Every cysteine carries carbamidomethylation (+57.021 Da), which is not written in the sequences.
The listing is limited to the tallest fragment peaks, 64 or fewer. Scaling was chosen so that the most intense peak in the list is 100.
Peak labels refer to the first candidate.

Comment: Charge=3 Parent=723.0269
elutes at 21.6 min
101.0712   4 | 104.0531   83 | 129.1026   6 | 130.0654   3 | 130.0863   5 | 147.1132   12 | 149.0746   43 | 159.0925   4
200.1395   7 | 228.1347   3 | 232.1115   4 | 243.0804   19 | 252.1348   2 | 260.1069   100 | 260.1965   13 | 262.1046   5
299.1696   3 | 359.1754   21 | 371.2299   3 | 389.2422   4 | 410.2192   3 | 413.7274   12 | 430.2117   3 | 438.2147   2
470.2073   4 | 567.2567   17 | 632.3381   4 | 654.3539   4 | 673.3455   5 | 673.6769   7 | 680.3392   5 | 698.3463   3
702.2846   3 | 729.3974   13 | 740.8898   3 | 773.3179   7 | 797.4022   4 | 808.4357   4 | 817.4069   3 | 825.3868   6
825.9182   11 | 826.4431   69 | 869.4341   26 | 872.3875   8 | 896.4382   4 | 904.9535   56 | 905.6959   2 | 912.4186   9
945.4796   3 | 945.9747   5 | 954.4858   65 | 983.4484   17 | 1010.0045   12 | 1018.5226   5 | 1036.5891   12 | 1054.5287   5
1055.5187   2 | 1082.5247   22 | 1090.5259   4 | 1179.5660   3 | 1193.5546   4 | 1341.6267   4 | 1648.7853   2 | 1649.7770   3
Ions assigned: {"y1 +K": 147.1132, "y2 +I": 260.1965, "y3 +E": 389.2422, "y5 +GW": 632.3381, "y6 +P": 729.3974, "y7 +P": 826.4431, "y7^2+": 413.7274, "y9 +PL": 1036.5891, "y11^2+ +RD": 654.3539, "y14^2+ +NGD": 797.4022, "y15^2+ +G": 825.9182, "y16^2+ +S": 869.4341, "y17^2+ +A": 904.9535, "y18^2+ +V": 954.4858, "y19^2+ +Q": 1018.5226, "b2 +MQ": 260.1069, "b3 +V": 359.1754, "b4 +A": 430.2117, "b13": 1341.6267, "y1-H2O": 129.1026, "y1-NH3": 130.0863, "y3-H2O": 371.2299, "y7-H2O": 808.4357, "y15-NH3^2+": 817.4069, "y17-NH3^2+": 896.4382, "y18-H2O^2+": 945.4796, "y18-NH3^2+": 945.9747, "y19-NH3^2+": 1010.0045, "b2-NH3": 243.0804, "a2": 232.1115, "internal QV-CO": 200.1395, "internal QV": 228.1347, "internal PPG": 252.1348, "internal QVA": 299.1696, "internal PPGW": 438.2147, "internal PGWE": 470.2073, "internal PPGWE": 567.2567, "internal PPGWEI": 680.3392, "imm. Q": 101.0712, "imm. M": 104.0531, "imm. W": 159.0925}
Putative peptide: MQVASGNGDRDPLPPGWEIK, 0.99
Calculated monoisotopic mass: 2166.0528 Da
Precursor error: +2.8 ppm
Bonds covered: 14 of 19
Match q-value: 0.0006
Organism: Homo sapiens
Stretches of unproven order: N7-D9, R10-D11, P12-L13, G16-W17

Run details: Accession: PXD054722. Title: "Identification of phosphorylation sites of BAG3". Species of origin: Homo sapiens. Recorded for this sample: strain: HEK293; material: cells; genotype: BAG3-FLAG + empty Myc vector; extract: anti-FLAG immunoprecipitate, BAG3 gel band, trypsin digest. The digest was prepared with trypsin. The instrument in this experiment was Q Exactive; ions were fragmented by HCD.